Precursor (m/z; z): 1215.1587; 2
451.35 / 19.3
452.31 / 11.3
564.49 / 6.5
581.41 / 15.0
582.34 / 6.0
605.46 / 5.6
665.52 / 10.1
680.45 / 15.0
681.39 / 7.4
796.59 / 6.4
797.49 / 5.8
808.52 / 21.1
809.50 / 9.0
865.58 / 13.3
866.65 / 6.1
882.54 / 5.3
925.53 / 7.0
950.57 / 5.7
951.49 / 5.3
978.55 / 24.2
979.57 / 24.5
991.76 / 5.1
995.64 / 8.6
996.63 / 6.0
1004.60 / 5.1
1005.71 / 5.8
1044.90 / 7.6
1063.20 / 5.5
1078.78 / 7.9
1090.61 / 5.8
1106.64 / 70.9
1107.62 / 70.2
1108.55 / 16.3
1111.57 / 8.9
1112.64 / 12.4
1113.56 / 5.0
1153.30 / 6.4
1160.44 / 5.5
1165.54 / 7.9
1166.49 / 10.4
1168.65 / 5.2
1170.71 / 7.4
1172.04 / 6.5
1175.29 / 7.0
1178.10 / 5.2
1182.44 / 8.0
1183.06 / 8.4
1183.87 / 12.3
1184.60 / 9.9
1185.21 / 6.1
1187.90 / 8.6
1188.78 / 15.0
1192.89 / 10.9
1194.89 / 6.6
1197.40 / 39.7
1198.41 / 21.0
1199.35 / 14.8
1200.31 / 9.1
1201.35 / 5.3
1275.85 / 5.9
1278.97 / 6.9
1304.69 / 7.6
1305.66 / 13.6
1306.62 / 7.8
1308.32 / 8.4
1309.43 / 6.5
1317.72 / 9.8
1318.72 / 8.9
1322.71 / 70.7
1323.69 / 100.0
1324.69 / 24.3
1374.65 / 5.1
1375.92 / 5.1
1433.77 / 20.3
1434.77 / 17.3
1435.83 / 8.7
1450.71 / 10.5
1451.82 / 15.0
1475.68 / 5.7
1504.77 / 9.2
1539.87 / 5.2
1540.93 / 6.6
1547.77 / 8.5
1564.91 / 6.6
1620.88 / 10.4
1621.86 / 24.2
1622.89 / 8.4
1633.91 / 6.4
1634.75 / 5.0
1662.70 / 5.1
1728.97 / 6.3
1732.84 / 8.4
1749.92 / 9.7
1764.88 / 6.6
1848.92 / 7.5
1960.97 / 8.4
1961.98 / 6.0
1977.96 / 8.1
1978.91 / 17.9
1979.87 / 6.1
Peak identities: {"451.35": "y1", "452.31": "b1", "564.49": "y2", "581.41": "b2", "582.34": "b2 M+1", "665.52": "y3", "680.45": "b3", "681.39": "b3 M+1", "796.59": "y4", "808.52": "b4", "809.50": "b4 M+1", "865.58": "b5", "866.65": "b5 M+1", "925.53": "y5", "950.57": "a6", "978.55": "b6", "1078.78": "a7", "1106.64": "b7", "1111.57": "y7", "1304.69": "y9-H2O", "1305.66": "y9-NH3", "1306.62": "y9-NH3 M+1", "1317.72": "b9", "1318.72": "b9 M+1", "1322.71": "y9", "1374.65": "b10", "1433.77": "y10-NH3", "1434.77": "y10-NH3 M+1", "1450.71": "y10", "1620.88": "y12", "1960.97": "b15-NH3", "1961.98": "b15-NH3 M+1", "1977.96": "b15"}
Best match: [TMTpro]-FEVQGLQPNGEEMTLK[TMTpro] picked at isotope +1 (confidence 90%)
Modifications: a TMTpro tag on the N-terminus and a TMTpro tag on K16; Molecular formula: C95[13C]14H176N22[15N]4O33S; Matched intensity: 38%; Measured neutral mass: 2428.303 Da (M+1 peak); Residues the ladder does not order: P8-N9

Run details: Species sampled: Homo sapiens. Sample details: strain: HEK293T; material: cultured cells; extract: AHA-labelled newly synthesized proteins, streptavidin enrichment. The protease used was trypsin. Recorded with CID fragmentation (instrument: Orbitrap Fusion Lumos). The fragment scans are low resolution (about ±0.5 m/z).